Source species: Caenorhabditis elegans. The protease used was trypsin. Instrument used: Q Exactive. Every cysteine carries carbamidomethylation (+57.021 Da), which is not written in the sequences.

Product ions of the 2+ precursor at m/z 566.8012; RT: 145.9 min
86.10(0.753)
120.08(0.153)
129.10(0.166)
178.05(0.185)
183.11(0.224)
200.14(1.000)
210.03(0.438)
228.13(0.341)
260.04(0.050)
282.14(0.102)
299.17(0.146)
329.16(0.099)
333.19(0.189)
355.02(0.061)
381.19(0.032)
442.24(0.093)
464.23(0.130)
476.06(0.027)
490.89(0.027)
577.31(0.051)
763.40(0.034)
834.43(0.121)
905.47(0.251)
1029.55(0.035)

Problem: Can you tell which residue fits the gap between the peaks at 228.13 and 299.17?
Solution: The match is alanine (A): gap 71.04, residue mass 71.04.

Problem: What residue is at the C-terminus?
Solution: Lysine, K.

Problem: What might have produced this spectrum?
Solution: NLAAWLMWK - almost certain

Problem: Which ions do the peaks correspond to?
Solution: a2 (200.14) | imm L/I (86.10) | b2 (228.13) | y7 (905.47) | y2 (333.19) | y1-H2O (129.10) | b3 (299.17) | y3 (464.23) | y6 (834.43) | b3-NH3 (282.14) | int(AAW) (329.16) | int(LAAW) (442.24) | y4 (577.31) | y5 (763.40)

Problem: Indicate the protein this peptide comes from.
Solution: DRBM domain-containing protein (rde-4, G5EBF5), residues 222 to 230.

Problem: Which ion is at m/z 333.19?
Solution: At m/z 333.19: y2, corresponding to the last 2 residues (WK), charge 1+.

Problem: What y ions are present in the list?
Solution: y2, y3, y4, y5, y6 and y7.

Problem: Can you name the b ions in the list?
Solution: b2 and b3.